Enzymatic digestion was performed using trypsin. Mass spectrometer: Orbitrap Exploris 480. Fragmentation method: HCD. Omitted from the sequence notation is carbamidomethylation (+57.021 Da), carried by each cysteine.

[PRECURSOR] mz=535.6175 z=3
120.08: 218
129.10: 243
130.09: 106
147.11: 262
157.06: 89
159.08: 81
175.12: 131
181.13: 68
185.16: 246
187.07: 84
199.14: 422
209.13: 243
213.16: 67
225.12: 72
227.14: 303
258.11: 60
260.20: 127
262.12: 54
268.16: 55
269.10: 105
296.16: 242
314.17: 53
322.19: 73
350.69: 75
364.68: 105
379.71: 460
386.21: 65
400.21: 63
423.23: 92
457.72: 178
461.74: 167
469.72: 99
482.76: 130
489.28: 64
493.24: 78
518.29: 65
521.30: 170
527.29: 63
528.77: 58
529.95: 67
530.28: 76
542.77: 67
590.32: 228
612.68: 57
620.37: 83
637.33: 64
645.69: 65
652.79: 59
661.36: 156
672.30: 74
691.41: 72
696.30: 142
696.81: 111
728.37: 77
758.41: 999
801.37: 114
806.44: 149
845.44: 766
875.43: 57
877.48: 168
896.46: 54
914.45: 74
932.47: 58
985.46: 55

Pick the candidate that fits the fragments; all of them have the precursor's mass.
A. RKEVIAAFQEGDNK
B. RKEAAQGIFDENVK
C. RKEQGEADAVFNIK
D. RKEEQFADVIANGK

C: RKEQGEADAVFNIK. Looking at matched b and y ions, we get 1 for A, 2 for B, 14 for C and 1 for D.

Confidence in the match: near certain, 99%
Ions assigned: 120.08 imm. F | 129.10 y1-H2O | 130.09 y1-NH3 | 147.11 y1 | 258.11 int GEA | 260.20 y2 | 364.68 b6²⁺ | 400.21 b7²⁺ | 457.72 b8²⁺ | 493.24 b9²⁺ | 521.30 y4 | 529.95 prec-NH3³⁺ | 530.28 prec-NH3³⁺ 13C | 542.77 b10²⁺ | 620.37 y5 | 691.41 y6 | 728.37 b6 | 806.44 y7 | 877.48 y8 | 985.46 b9